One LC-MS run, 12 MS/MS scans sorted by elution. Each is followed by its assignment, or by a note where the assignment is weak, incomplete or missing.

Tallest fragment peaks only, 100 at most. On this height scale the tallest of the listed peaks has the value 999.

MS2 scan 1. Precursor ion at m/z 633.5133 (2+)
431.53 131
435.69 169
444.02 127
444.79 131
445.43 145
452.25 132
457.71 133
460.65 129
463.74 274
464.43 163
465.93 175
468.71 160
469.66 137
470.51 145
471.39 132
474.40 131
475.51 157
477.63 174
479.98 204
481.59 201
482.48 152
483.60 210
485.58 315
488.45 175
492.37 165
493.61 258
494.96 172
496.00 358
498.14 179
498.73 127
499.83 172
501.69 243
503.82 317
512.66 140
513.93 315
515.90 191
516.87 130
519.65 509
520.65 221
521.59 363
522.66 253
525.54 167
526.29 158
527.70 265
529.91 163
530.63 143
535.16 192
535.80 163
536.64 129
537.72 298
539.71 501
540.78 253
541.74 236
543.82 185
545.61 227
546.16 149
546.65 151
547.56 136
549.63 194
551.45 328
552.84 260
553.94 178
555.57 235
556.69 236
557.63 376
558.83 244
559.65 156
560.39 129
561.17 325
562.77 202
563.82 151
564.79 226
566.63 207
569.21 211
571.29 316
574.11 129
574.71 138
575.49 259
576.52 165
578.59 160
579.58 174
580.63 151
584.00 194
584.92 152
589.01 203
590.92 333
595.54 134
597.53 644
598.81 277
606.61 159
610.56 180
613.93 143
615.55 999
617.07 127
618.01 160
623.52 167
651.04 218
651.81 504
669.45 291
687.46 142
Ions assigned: -
Proposed sequence: not identified

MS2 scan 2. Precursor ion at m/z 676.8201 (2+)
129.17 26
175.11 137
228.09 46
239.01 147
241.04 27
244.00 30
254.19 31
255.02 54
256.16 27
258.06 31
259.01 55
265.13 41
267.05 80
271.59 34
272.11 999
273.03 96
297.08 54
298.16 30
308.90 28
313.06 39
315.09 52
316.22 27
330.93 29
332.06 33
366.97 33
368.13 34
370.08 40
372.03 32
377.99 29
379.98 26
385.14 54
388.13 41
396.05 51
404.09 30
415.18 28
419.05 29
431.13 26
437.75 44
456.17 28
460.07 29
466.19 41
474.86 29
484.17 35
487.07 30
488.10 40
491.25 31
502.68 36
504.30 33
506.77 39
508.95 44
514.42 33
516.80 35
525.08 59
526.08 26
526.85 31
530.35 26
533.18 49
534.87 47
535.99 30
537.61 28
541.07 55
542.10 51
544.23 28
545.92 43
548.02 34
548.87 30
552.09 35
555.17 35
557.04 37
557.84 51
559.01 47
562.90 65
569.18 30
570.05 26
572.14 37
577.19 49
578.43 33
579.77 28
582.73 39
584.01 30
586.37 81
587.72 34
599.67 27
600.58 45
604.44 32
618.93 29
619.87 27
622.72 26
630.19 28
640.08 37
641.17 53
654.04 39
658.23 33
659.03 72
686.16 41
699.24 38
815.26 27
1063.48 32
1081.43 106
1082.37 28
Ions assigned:
ion	m/z
y1	175.11
y2 or b2	272.11
b4	552.09
y10 or b10	1081.43
Proposed sequence: RDLS[Phospho]GNASSLPR, about even

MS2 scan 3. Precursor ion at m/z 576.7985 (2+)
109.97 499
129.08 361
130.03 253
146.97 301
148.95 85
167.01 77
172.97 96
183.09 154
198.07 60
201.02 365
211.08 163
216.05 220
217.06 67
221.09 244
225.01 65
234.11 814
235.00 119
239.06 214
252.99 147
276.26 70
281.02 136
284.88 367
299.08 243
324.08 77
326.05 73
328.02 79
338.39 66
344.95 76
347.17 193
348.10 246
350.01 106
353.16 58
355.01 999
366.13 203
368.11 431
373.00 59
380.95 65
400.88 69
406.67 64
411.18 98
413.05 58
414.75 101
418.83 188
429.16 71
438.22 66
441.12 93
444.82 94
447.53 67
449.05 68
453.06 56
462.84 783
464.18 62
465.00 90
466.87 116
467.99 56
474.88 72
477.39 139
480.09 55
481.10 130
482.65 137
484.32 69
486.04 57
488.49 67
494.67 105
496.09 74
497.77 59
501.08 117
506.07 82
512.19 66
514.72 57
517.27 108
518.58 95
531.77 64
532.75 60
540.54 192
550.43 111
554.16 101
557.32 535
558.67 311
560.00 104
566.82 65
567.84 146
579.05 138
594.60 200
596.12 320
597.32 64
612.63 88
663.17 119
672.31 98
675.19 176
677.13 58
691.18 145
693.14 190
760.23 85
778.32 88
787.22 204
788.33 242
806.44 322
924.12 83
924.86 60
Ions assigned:
ion	m/z
immonium H	109.97
y1-H2O	129.08
y1	146.97
a2	201.02
b2-H2O	211.08
y2-H2O	216.05
y2	234.11
y3	347.17
b3-H2O	348.10
b3	366.13
y8(2+)	462.84
b4	481.10
y9(2+)	512.19
y5	557.32
precursor-H2O(2+)	567.84
b5	596.12
y6	672.31
b6-H2O	675.19
b6	693.14
y7	787.22
b7-H2O	788.33
b7	806.44
Proposed sequence: EVHDDPLISK, almost certain
Molecular formula: C50H81N13O18
Matched intensity: 41%
Bond coverage: 9 of 9

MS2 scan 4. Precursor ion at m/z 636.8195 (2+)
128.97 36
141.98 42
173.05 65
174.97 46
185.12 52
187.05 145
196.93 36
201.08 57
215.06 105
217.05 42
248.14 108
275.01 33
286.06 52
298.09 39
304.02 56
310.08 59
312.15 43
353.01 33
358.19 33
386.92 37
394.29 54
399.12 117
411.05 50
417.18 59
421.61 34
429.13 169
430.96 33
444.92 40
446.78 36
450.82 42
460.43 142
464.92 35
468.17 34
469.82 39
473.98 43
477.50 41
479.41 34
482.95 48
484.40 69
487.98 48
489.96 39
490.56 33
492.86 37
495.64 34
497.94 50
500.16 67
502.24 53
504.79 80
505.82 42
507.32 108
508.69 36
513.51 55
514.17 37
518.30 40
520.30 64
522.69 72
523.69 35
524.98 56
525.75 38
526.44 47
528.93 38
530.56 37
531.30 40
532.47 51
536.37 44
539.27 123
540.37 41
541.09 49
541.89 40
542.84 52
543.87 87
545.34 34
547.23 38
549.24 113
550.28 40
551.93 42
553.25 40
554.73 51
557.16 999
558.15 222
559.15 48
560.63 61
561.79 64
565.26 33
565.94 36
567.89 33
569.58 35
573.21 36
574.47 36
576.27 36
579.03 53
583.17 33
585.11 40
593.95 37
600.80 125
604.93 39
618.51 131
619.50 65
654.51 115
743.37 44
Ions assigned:
ion	m/z
a2	187.05
b2	215.06
y2	248.14
b3-H2O	312.15
b4-H2O	399.12
b4	417.18
y8(2+)	429.13
y4	460.43
y5-H2O	539.27
y5-H2O 13C	540.37
y5	557.16
y5 13C	558.15
y7	743.37
Proposed sequence: ITDSLADPPDTK, almost certain
Molecular formula: C54H89N13O22
Matched intensity: 35%
Bond coverage: 6 of 11

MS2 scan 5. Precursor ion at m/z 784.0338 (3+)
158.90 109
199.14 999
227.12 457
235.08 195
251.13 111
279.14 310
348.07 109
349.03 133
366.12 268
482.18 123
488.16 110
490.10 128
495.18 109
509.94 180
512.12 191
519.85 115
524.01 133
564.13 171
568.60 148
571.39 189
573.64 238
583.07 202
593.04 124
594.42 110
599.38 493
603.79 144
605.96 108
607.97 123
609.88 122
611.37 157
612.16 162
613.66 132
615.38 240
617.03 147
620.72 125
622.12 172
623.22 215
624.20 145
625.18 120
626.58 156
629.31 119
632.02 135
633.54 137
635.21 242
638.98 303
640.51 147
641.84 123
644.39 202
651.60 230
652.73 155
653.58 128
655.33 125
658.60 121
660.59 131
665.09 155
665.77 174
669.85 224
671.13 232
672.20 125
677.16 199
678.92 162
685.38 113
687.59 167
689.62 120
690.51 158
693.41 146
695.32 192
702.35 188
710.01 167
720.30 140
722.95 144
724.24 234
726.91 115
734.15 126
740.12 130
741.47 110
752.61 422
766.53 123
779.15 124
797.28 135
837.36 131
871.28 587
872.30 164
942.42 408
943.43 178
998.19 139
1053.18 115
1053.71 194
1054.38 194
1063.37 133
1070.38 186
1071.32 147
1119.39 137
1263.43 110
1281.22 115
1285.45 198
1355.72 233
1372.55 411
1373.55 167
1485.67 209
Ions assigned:
ion	m/z
a2	199.14
b2	227.12
y3	349.03
y4-NH3	495.18
y4	512.12
y5	599.38
a6	629.31
a8	837.36
y8	871.28
y8 13C	872.30
y9	942.42
y9 13C	943.43
y19(2+)	998.19
y10	1070.38
y10 13C	1071.32
y12	1285.45
y13	1372.55
y13 13C	1373.55
y14	1485.67
Proposed sequence: LLEGEDAHLSSQQASGQSYSSR, almost certain
Molecular formula: C96H152N30O39
Matched intensity: 29%
Bond coverage: 11 of 21

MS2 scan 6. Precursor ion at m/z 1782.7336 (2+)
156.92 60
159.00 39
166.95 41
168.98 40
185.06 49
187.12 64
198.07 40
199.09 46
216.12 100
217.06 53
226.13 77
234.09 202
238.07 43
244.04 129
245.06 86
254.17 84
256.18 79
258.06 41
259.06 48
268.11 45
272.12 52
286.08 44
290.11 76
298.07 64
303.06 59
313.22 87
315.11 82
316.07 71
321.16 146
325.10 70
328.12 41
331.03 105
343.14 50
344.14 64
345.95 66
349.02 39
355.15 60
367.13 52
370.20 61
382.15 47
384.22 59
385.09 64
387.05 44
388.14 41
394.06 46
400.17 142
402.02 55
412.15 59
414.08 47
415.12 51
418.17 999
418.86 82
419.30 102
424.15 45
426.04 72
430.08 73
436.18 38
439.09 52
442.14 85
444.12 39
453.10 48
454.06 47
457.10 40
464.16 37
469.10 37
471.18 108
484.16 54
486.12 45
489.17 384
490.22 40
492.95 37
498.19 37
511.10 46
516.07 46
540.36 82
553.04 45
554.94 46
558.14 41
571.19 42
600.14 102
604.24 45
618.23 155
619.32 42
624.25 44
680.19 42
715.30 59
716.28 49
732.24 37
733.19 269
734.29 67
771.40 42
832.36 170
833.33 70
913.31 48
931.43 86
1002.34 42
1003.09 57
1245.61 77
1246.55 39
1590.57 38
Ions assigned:
ion	m/z
a2	159.00
b2-H2O	168.98
b2	187.12
y2-H2O	216.12
y2	234.09
b3-H2O	256.18
y3-H2O	303.06
y3	321.16
b4-H2O	343.14
y4-H2O	400.17
y4	418.17
b5-H2O	430.08
y5-H2O	471.18
y5	489.17
y5 13C	490.22
b7	604.24
y6	618.23
y6 13C	619.32
y7-H2O	715.30
y7	733.19
y8	832.36
y8 13C	833.33
y9-H2O	913.31
y9	931.43
y10	1002.34
y13	1245.61
y13 13C	1246.55
y16	1590.57
Proposed sequence: VSSSSVGASGNETDEYDC[Carbamidomethyl]ESEEGGEAVVDEAPSSK, highly likely
Molecular formula: C141H218N38O68S
Matched intensity: 47%
Bond coverage: 13 of 34

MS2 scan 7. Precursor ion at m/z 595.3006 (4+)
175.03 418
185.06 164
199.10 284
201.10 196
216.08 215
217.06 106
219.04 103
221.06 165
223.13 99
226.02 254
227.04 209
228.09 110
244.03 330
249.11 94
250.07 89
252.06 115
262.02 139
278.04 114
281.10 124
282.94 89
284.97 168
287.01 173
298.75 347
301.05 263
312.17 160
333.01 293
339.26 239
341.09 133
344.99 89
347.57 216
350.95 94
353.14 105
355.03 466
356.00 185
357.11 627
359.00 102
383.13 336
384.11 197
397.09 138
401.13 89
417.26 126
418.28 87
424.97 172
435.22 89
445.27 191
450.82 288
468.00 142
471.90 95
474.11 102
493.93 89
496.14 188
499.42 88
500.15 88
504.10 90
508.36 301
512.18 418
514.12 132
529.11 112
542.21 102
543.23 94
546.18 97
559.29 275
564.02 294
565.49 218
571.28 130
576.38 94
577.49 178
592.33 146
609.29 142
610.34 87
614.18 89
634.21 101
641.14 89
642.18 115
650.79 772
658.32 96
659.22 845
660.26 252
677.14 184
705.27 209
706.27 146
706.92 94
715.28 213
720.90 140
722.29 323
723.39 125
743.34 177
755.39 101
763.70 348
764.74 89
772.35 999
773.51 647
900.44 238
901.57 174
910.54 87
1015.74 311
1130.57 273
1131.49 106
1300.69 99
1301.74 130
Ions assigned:
ion	m/z
y1	175.03
a2	199.10
y2	312.17
y3	383.13
b4	445.27
y7(2+)	450.82
y8(2+)	508.36
y4	512.18
b5-NH3	542.21
b5 or b10-H2O(2+)	559.29
y11(2+)	650.79
y5	659.22
y5 13C	660.26
b6-NH3	705.27
y12(2+)	715.28
b6	722.29
b6 13C	723.39
y6	772.35
y6 13C	773.51
y7	900.44
y7 13C	901.57
y15(2+)	910.54
y9	1130.57
y9 13C	1131.49
y11	1300.69
Proposed sequence: LLAM[Oxidation]NYINEGLDDKLFEAHR, almost certain
Molecular formula: C105H164N28O33S
Matched intensity: 41%
Bond coverage: 14 of 19

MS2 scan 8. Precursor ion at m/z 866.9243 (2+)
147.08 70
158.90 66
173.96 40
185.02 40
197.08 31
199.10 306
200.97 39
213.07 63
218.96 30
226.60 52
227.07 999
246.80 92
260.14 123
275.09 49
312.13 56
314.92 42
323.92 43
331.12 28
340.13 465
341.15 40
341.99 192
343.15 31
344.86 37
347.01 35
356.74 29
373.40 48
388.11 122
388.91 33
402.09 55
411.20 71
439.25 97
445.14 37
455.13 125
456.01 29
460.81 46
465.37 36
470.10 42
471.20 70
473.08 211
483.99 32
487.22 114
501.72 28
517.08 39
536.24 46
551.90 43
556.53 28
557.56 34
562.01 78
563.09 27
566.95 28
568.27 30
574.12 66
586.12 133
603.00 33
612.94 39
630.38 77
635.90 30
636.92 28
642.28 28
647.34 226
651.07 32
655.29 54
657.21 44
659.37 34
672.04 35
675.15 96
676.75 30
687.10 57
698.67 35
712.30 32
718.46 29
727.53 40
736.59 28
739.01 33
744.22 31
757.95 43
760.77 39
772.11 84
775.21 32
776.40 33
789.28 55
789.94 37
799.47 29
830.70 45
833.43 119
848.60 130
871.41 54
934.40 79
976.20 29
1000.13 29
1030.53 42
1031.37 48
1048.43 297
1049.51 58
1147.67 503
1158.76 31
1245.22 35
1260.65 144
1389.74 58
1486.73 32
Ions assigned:
ion	m/z
y1	147.08
immonium W	158.90
a2	218.96
b2	246.80
y2	260.14
a4	445.14
b4-H2O	455.13
b4-H2O 13C	456.01
b4	473.08
y4	487.22
b5-H2O	568.27
b5	586.12
y5	647.34
a6	657.21
b7	799.47
y6	833.43
y7	934.40
y8-H2O	1030.53
y8-NH3	1031.37
y8	1048.43
y8 13C	1049.51
y9	1147.67
y10	1260.65
y11	1389.74
y12	1486.73
Proposed sequence: MDPEIVNTWC[Carbamidomethyl]NILK, almost certain
Molecular formula: C76H121N19O23S2
Matched intensity: 35%
Bond coverage: 11 of 13

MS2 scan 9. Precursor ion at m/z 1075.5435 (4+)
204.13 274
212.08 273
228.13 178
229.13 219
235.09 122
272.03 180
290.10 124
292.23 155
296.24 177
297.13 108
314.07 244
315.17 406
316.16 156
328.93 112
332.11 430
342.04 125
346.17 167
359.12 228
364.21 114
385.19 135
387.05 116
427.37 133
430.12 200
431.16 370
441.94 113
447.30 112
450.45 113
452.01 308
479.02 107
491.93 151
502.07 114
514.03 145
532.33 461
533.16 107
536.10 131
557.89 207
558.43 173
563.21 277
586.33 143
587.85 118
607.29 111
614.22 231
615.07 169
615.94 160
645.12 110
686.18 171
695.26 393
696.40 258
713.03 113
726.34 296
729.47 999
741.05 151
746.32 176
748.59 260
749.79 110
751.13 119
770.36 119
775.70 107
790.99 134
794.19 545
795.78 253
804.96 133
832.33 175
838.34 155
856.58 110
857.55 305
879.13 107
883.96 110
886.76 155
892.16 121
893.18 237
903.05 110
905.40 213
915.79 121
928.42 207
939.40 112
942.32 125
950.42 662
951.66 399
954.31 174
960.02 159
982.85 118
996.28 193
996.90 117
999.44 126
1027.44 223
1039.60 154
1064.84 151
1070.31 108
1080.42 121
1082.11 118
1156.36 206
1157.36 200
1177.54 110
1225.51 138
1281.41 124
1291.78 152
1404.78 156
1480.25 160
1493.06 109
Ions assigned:
ion	m/z
y2	204.13
b2	272.03
y3-H2O	314.07
y3-NH3	315.17
y3	332.11
a3	359.12
b3	387.05
y4	431.16
y8(2+)	447.30
y5	532.33
y5 13C	533.16
b5	614.22
y6	695.26
b6	729.47
y7	794.19
b7	857.55
b15(2+)	905.40
b8	928.42
y9	950.42
b9	1027.44
b10	1156.36
y11	1177.54
y24(2+)	1281.41
y12	1291.78
y13 or b24(2+)	1404.78
Proposed sequence: DRDNLDKAVEC[Carbamidomethyl]YQMALSIKPNFAQSLNNLGVVYTVQGK, almost certain
Molecular formula: C187H300N52O60S2
Matched intensity: 39%
Bond coverage: 20 of 37

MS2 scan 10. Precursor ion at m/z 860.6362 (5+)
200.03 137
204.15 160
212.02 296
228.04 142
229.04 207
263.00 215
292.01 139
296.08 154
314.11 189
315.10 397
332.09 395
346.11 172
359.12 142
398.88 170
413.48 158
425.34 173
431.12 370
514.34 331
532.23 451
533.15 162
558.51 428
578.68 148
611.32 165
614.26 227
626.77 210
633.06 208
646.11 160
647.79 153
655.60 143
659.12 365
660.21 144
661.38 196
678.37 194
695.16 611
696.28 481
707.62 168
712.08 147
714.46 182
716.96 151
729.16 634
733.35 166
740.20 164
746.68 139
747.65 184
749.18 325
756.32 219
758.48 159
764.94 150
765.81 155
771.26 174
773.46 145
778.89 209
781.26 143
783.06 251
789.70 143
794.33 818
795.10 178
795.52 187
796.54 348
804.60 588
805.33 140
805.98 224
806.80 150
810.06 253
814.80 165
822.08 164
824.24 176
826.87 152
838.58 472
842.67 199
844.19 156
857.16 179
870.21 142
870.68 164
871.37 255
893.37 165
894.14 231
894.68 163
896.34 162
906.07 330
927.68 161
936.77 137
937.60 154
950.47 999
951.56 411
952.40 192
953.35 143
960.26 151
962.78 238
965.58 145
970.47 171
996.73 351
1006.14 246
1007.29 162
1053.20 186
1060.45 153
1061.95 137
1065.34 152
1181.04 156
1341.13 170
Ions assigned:
ion	m/z
y2	204.15
y3-H2O	314.11
y3-NH3	315.10
y3	332.09
y4	431.12
b9(2+)	514.34
y5	532.23
y5 13C	533.15
b10(2+)	578.68
b5	614.26
b11(2+)	659.12
y6	695.16
b6	729.16
b12(2+)	740.20
y7	794.33
b13(2+)	804.60
y8	893.37
y9	950.47
y9 13C	951.56
b18(2+)	1061.95
Proposed sequence: DRDNLDKAVEC[Carbamidomethyl]YQMALSIKPNFAQSLNNLGVVYTVQGK, almost certain
Molecular formula: C187H300N52O60S2
Matched intensity: 33%
Bond coverage: 16 of 37

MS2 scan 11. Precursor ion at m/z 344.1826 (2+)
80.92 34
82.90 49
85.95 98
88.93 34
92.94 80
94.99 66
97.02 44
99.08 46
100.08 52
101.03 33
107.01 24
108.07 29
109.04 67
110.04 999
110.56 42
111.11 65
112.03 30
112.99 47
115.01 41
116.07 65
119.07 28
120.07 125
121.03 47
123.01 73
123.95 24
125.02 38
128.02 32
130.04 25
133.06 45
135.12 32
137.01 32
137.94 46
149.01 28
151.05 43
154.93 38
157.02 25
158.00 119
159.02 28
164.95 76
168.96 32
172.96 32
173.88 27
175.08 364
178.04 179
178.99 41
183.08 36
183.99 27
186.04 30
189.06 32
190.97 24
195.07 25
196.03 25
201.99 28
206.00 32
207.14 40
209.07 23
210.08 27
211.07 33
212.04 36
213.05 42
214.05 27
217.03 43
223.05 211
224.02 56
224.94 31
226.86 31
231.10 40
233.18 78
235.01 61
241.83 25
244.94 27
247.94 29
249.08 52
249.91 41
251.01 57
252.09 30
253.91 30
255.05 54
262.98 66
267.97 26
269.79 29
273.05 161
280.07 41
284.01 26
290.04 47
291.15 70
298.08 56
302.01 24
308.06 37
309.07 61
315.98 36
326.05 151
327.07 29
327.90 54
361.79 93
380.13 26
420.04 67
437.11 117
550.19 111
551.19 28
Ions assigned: -
Proposed sequence: not identified

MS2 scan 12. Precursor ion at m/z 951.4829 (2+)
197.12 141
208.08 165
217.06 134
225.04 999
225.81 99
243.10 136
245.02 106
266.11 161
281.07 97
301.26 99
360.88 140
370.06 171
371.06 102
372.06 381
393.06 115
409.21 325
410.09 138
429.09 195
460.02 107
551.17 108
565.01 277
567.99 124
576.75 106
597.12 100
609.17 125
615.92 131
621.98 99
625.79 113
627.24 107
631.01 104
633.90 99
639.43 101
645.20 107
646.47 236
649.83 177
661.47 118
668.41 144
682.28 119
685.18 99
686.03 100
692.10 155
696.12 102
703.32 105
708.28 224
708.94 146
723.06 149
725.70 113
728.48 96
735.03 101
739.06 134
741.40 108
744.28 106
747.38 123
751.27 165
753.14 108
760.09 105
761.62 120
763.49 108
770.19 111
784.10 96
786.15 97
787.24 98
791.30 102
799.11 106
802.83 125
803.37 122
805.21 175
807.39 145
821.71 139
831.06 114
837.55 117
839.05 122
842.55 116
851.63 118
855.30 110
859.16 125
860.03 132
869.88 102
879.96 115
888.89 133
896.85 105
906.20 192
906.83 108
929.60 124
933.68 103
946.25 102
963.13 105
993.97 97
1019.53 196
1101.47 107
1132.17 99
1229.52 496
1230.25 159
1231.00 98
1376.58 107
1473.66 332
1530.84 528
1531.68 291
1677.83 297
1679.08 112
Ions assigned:
ion	m/z
b2	225.04
y2-NH3	245.02
b3	372.06
y3	393.06
b4	429.09
a6	645.20
b7	770.19
y7-H2O	787.24
y7	805.21
y8	906.20
y9	1019.53
y11	1229.52
y12	1376.58
y13	1473.66
y14	1530.84
y14 13C	1531.68
y15	1677.83
Proposed sequence: SHFGPFPLLTSPVEMSR, almost certain
Molecular formula: C87H132N22O24S
Matched intensity: 31%
Bond coverage: 10 of 16

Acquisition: The sample was sourced from Arabidopsis thaliana. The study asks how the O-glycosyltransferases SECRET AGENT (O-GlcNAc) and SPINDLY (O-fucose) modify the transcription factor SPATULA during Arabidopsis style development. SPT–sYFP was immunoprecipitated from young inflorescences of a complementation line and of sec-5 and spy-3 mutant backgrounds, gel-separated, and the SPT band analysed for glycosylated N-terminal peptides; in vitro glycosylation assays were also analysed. Conditions of this sample: material: inflorescence. Protein digestion was performed with trypsin. Instrument used: Orbitrap Fusion. Fragmentation used: HCD. Fragments were measured at unit resolution, so match them within 0.5 m/z.